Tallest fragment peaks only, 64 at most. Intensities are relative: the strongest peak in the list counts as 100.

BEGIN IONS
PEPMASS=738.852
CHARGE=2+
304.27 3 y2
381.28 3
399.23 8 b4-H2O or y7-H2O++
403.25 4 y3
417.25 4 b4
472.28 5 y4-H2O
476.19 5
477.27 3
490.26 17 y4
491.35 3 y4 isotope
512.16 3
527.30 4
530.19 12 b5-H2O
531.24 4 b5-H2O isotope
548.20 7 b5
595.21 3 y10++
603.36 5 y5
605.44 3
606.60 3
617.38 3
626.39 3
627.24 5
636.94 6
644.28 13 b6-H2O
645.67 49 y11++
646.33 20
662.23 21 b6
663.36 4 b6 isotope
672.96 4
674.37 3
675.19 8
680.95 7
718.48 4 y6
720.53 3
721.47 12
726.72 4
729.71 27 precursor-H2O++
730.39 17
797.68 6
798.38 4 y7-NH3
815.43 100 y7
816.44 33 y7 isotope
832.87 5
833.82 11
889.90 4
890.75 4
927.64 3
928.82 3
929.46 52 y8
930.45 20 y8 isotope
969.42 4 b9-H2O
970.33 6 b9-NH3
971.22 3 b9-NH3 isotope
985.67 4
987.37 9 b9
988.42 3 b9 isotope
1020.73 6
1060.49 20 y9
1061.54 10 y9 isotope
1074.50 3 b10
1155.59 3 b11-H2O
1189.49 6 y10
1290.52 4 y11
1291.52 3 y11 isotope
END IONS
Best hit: SVTEMNPDLSVER
Assignment confidence: 99%
Elemental formula: C60H101N17O24S; Theoretical neutral mass: 1475.6926 Da; Explained intensity: 74%; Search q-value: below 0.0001; Measured neutral mass: 1475.689 Da

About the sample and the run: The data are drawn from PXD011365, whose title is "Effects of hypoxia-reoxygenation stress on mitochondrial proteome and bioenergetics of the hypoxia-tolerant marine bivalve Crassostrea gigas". Organism(s): Magallana gigas. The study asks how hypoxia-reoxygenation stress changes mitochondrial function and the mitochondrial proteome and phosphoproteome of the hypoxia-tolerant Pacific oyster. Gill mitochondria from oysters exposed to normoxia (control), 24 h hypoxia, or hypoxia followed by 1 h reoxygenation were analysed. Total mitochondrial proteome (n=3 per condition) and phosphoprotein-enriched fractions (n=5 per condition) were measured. Digest: trypsin. Fragment tolerance: 0.5 m/z.